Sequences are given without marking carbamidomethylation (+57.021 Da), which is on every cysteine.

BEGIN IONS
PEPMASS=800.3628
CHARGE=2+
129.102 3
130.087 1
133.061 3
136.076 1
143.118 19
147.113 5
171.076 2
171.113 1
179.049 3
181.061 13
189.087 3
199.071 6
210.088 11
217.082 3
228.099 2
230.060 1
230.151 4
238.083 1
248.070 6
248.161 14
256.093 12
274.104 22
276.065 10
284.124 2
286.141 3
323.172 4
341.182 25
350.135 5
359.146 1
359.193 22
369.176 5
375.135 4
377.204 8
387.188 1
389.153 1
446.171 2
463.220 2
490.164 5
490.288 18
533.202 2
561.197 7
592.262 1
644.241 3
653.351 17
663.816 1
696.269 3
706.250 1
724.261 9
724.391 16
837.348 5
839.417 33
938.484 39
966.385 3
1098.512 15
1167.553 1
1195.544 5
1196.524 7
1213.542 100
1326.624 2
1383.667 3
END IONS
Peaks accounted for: 147.113: y1 +K, 248.161: y2 +T, 377.204: y3 +E, 490.288: y4 +L, 653.351: y5 +Y, 724.391: y6 +A, 839.417: y7 +D, 938.484: y8 +V, 1098.512: y9 +C, 1213.542: y10 +N[Deamidated], 1326.624: y11 +I, 663.816: y11²⁺, 217.082: b2 +ES, 274.104: b3 +G, 387.188: b4 +I, 129.102: y1-H2O, 130.087: y1-NH3, 230.151: y2-H2O, 359.193: y3-H2O, 1196.524: y10-NH3, 199.071: b2-H2O, 256.093: b3-H2O, 369.176: b4-H2O, 644.241: b6-H2O, 189.087: a2, 143.118: int GI-CO, 171.113: int GI, 248.070: int N[Deamidated]C-CO, 276.065: int N[Deamidated]C, 286.141: int GIN[Deamidated], 350.135: int DAY, 375.135: int N[Deamidated]CV, 389.153: int IN[Deamidated]C, 446.171: int GIN[Deamidated]C, 463.220: int DAYL, 490.164: int N[Deamidated]CVD, 136.076: imm(Y)
Top candidate: ESGIN[Deamidated]CVDAYLETK (confident)
Calculated monoisotopic mass: 1598.7134 Da; Matched intensity: 80%; Bond coverage: 12 of 13; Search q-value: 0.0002; Source protein: Retinal dehydrogenase 1-like (LOC113500921, A0A7E5WB64); Taxon: Trichoplusia ni; Residues whose order the peaks leave open: E1-S2

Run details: Organisms in this study: Spodoptera frugiperda and Trichoplusia ni. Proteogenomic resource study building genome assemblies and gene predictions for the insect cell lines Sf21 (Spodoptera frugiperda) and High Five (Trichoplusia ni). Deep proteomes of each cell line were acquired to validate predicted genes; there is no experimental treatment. Experimental condition: strain: High Five; material: cells; extract: tryptic peptides, high pH reversed-phase prefractionated; method: MaxQuant Andromeda peak list, HCD FTMS. The protease here was trypsin. Processing: isotope clusters collapsed and converted to charge 1; other peaks left as measured.